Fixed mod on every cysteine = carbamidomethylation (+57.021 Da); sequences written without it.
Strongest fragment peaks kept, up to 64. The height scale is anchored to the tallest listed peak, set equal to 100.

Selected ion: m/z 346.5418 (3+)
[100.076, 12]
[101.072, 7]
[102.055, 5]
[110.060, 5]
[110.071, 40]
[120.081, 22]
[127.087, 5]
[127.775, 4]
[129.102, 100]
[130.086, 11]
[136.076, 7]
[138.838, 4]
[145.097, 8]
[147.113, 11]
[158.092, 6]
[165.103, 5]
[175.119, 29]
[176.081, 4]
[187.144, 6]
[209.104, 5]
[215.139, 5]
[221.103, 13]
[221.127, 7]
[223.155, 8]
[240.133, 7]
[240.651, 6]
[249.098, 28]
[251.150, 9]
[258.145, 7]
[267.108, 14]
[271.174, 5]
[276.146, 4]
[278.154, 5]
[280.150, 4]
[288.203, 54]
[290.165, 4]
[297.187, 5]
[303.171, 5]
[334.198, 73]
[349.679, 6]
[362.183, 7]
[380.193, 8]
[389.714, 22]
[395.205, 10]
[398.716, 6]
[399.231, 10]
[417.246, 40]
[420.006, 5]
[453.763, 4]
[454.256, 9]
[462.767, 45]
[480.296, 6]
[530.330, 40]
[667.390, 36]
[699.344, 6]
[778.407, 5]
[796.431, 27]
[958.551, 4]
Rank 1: IKEHIELR
Estimated confidence: 0.99
Modified residues: none | Formula: C46H80N14O13 | Calculated monoisotopic mass: 1036.6029 Da | Share of listed intensity explained: 65% | Backbone bonds with an ion: 7 of 7 | Measured neutral mass: 1036.604 Da | Peptide ends: one end was not made by the enzyme | Residues whose order the peaks leave open: none
Identified fragments:
102.055 → immonium E
110.071 → immonium H
158.092 → y1-NH3
175.119 → y1
223.155 → int HI-CO
240.133 → int KE-H2O
249.098 → int EH-H2O
251.150 → int HI
258.145 → int KE
267.108 → int EH
271.174 → y2-NH3
288.203 → y2
334.198 → y5^2
362.183 → int EHI-H2O
380.193 → int EHI
389.714 → y6-H2O^2
395.205 → int KEH
398.716 → y6^2
399.231 → y3-H2O
417.246 → y3
453.763 → y7-H2O^2
454.256 → y7-NH3^2
462.767 → y7^2
530.330 → y4
667.390 → y5
796.431 → y6

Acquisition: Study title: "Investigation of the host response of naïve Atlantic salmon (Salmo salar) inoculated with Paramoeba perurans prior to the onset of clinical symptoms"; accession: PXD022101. The sample was sourced from Salmo salar. Experimental condition: material: blood serum. Digest: trypsin. The mass spectrometer used was Q Exactive, with HCD as the fragmentation method.